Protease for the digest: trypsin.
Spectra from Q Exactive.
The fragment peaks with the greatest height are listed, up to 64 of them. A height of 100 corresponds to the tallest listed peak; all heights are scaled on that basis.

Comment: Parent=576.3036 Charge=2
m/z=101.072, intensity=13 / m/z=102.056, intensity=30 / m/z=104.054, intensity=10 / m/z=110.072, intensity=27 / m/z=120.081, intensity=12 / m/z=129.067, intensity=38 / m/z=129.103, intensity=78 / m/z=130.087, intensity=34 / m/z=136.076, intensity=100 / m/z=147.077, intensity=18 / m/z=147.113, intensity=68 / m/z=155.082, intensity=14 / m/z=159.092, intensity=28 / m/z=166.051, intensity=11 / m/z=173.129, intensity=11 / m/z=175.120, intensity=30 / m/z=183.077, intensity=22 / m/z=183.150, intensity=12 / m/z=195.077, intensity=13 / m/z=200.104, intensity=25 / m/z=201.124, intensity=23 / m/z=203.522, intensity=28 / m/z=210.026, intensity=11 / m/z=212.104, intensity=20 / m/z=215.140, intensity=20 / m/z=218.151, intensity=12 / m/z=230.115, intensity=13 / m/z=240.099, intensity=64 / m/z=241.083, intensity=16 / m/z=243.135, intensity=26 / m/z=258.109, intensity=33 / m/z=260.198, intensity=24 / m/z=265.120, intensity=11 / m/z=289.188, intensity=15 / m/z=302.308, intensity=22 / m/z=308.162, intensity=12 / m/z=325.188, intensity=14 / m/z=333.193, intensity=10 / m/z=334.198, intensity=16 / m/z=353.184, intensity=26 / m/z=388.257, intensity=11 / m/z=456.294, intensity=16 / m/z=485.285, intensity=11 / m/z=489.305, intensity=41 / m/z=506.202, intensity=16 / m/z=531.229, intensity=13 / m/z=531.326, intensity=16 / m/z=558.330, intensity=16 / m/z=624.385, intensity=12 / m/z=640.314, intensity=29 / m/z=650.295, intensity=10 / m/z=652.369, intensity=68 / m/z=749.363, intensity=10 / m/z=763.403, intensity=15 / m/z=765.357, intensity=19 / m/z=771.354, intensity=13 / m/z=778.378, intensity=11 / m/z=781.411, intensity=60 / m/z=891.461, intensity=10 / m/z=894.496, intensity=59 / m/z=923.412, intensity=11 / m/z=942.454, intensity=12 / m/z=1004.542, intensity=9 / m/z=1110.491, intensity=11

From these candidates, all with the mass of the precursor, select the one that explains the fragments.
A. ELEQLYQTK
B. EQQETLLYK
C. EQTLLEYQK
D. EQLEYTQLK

D, i.e. EQLEYTQLK.

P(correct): 99%
Interpreted peaks: 136.076 (Y immonium), 129.103 (y1-H2O), 652.369 (y5), 147.113 (y1), 240.099 (b2-H2O), 781.411 (y6), 894.496 (y7), 489.305 (y4), 130.087 (y1-NH3), 258.109 (b2), 102.056 (a1), 243.135 (internal LE), 353.184 (b3-H2O), 260.198 (y2), 215.140 (internal LE-CO), 241.083 (b2-NH3), 763.403 (y6-H2O), 230.115 (a2), 101.072 (Q immonium), 388.257 (y3), 265.120 (internal YT), 1004.542 (y8-H2O)